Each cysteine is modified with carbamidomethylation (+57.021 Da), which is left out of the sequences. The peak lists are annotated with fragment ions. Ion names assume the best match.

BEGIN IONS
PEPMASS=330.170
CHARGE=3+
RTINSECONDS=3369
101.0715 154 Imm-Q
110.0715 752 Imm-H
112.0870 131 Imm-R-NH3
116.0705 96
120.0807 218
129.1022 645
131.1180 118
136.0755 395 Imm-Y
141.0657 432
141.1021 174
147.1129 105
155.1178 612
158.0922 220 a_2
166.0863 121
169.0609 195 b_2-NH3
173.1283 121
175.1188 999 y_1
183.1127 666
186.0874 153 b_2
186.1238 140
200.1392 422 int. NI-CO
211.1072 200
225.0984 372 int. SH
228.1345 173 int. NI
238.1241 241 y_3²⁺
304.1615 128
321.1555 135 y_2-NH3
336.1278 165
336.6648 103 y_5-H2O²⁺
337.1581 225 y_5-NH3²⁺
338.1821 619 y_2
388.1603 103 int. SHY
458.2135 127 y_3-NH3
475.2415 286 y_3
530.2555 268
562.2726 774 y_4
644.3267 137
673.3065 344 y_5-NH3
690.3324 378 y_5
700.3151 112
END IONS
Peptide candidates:
  ANIQSHYR 0.99
Mods: none
Molecular formula: C42H65N15O13
Backbone bonds with an ion: 6 of 7
From protein: Neuroligin (Nlg2, Q6NR70)
Location: 804-811
Species: Drosophila melanogaster
Neutral mass: 987.488 Da
Order not shown by the fragments: A1-N2

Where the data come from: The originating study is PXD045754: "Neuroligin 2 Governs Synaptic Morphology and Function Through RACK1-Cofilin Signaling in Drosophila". organism=Drosophila melanogaster. The study asks how Drosophila Neuroligin 2 (DNlg2) controls F-actin assembly at the neuromuscular junction. Mass spectrometry was used to find DNlg2-interacting proteins. One experiment used GFP-Trap pull-down of EGFP-tagged DNlg2 against a GFP-only control. The other used GST pull-downs of the extracellular and intracellular DNlg2 fragments incubated with adult fly head lysate. Enzyme used for proteolysis: trypsin. MS instrument: Q Exactive | fragmentation: HCD.